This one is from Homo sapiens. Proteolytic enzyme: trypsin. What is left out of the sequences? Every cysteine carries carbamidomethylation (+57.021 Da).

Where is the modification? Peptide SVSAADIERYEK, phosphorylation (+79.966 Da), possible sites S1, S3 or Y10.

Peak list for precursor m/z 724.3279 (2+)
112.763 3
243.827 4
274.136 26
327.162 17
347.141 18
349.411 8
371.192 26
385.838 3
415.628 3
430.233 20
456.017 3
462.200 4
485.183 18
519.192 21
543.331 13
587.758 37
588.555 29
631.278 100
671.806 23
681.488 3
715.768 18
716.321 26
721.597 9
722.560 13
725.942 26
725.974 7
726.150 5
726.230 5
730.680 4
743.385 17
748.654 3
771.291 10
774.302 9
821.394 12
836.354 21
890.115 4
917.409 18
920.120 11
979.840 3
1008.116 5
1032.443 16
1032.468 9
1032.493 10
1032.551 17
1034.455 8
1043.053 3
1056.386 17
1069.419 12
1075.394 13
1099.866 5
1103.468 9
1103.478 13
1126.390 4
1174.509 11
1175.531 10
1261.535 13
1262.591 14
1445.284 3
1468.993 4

SVSAADIERY[Phospho]EK, modified at Y10. The evidence from b3 at 274.136, y3 at 519.192 and y9++ at 587.758 fits Y10 and not S3. Putting the modification on Y10 matches b3 at 274.136, y9++ at 587.758 and y10++ at 631.278; putting it on S1 does not.

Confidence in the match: very strong
Matched peaks:
- b3, 274.136
- b4-H2O, 327.162
- int. AADI, 371.192
- y3, 519.192
- y9++, 587.758
- y10++, 631.278
- y11-H2O++, 671.806
- y6, 917.409
- y7, 1032.443
- y8, 1103.478
- y9, 1174.509
- y10, 1261.535